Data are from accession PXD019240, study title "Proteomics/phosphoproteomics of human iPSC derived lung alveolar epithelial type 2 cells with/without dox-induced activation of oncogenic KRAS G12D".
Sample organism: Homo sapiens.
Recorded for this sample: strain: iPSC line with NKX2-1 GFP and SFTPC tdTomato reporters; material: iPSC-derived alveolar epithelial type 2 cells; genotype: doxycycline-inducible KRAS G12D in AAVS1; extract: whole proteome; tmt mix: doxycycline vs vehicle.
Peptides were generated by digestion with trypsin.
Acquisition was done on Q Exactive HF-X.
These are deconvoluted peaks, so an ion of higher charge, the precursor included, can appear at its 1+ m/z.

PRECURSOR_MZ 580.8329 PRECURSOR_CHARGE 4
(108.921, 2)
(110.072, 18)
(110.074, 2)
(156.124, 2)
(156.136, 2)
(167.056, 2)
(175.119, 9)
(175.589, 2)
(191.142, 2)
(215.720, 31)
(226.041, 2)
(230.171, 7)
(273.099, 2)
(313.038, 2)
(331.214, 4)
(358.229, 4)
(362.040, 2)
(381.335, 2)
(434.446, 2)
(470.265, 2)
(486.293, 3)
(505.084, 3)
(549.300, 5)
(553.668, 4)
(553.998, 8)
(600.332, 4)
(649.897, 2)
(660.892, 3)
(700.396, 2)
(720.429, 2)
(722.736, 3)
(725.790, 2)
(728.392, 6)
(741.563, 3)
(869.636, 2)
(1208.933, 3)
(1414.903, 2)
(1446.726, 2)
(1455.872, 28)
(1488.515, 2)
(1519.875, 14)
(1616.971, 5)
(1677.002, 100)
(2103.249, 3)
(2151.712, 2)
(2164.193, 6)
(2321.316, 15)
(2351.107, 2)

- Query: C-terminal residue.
  Arginine, i.e. R.

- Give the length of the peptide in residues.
  The peptide has 14 residues.

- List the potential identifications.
  (+229.16)-QQNQHPEK(+229.16)PGGK(+229.16)ER (confidence 0.99)

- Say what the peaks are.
  y9 = 1455.87; imm H = 110.07; y1 = 175.12; intact tag = 230.17; b4 = 728.39; b3 = 600.33; b1 = 358.23; y3²⁺ = 331.21; b2 = 486.29; a4 = 700.40

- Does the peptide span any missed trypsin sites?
  1 left uncut: after K12.

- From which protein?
  Pericentriolar material 1 protein (PCM1, Q15154), residues 1085 to 1098.